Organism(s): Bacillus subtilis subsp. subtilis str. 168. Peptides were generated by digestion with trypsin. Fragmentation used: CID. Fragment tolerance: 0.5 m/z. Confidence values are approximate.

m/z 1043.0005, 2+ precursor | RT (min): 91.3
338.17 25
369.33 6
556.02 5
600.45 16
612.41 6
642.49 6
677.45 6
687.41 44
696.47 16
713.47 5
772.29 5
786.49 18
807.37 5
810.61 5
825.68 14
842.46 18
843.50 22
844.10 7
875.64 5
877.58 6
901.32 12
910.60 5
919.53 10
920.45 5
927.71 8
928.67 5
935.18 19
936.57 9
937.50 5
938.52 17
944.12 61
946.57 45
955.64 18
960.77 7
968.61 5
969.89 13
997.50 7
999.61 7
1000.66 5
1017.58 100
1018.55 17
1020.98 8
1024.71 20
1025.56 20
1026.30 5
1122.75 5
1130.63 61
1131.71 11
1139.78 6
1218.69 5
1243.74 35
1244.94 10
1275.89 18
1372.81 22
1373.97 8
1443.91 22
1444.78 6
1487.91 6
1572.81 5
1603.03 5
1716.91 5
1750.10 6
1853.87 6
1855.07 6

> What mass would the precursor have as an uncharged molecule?
Computed: 2083.986 Da. Method: (m/z − 1.00728) × 2.

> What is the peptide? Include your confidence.
TPHFDLVGAIDHTYDQQK
Confidence: 0.90
Competing matches: none close

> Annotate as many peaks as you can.
810.61 [b7], 875.64 [y15(2+)], 901.32 [y7-H2O], 910.60 [a9], 919.53 [y7], 935.18 [y16-H2O(2+)], 938.52 [b9], 944.12 [y16(2+)], 969.89 [b17(2+)], 1017.58 [y8-NH3], 1018.55 [y8-NH3 isotope], 1218.69 [y10], 1487.91 [y13]

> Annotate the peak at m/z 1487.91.
m/z: 1487.91 | Ion: y13 | Description: the last 13 residues (LVGAIDHTYDQQK), charge 1+